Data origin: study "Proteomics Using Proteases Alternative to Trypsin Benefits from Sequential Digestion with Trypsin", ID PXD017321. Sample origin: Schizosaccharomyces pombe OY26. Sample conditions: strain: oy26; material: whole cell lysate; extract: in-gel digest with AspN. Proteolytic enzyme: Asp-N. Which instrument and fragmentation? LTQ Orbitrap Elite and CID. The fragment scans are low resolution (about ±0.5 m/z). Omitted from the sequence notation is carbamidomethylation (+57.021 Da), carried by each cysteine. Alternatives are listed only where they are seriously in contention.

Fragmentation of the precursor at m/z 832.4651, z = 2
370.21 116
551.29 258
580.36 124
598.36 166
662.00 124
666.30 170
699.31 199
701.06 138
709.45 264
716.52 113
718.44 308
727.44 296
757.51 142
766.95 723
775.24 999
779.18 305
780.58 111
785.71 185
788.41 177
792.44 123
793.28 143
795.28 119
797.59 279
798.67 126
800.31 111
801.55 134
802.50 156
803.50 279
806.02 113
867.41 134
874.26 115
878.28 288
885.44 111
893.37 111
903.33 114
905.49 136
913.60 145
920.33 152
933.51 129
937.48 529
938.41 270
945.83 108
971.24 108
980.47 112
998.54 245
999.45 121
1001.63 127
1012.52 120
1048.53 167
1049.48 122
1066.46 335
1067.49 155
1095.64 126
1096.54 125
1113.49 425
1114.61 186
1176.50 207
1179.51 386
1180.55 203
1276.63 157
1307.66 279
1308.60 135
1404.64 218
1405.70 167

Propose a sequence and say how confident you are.
DLKKLEGTIDYQKL, probability 0.99

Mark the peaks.
551.29  y4
666.30  y5
779.18  y6
937.48  y8
1066.46  y9
1179.51  y10
1307.66  y11
718.44  y12²⁺
775.24  y13²⁺
598.36  b5
727.44  b6
885.44  b8
998.54  b9
1113.49  b10
1276.63  b11
1404.64  b12
766.95  b13²⁺
370.21  y3-H2O
580.36  b5-H2O
867.41  b8-H2O
980.47  b9-H2O
1095.64  b10-H2O
699.31  a6
709.45  b6-H2O or y12-H2O²⁺
938.41  y8 iso1
999.45  b9 iso1
1067.49  y9 iso1
1114.61  b10 iso1
1180.55  y10 iso1
1308.60  y11 iso1
1405.70  b12 iso1

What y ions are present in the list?
y4, y5, y6, y8, y9, y10, y11, y12 and y13.